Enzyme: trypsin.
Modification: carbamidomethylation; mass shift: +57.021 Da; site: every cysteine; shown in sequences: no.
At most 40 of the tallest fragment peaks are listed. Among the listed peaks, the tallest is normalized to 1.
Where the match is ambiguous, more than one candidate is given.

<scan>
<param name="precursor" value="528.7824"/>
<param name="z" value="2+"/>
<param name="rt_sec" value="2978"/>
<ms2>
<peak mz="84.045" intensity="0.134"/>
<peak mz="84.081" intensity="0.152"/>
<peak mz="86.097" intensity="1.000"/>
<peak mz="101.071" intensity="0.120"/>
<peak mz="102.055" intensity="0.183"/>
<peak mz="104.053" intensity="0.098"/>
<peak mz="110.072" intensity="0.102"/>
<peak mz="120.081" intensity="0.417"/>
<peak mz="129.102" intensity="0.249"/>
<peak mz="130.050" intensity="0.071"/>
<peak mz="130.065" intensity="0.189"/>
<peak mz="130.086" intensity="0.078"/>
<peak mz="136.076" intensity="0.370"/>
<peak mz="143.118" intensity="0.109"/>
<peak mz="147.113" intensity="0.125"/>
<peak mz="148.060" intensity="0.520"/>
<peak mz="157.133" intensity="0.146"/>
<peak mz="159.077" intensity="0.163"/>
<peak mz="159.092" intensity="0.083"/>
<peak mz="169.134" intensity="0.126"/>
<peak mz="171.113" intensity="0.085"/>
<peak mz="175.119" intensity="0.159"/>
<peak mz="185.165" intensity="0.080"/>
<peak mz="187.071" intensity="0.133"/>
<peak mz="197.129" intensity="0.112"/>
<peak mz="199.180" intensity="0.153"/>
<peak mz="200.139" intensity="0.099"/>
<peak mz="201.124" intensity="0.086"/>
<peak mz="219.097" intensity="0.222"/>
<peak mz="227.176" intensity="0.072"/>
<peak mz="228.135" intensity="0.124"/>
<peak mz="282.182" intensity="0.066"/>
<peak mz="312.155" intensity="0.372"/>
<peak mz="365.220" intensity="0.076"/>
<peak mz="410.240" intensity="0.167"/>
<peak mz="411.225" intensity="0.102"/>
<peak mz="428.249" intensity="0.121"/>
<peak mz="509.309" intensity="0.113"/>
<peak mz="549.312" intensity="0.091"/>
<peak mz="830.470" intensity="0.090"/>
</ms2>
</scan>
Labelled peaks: 148.06 = y_1 +E | 219.10 = y_2 +A | 228.14 = b_2 +QV | 428.25 = b_4 +SI | 130.05 = y_1-H2O | 410.24 = b_4-H2O | 411.23 = b_4-NH3 | 509.31 = b_5-H2O | 101.07 = a_1 | 200.14 = a_2 | 312.16 = internal-PVD | 84.05 = imm. E-H2O | 86.10 = imm. L/I | 102.06 = imm. E
Call: QVSIVPVDAE
Match confidence: 0.90
Other possibilities: none
Formula: C46H77N11O17; Theoretical neutral mass: 1055.5499 Da; Precursor mass error: +0.3 ppm; Share of listed intensity explained: 48%; Cleavages seen: 4 of 9; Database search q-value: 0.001; Observed mass: 1055.550 Da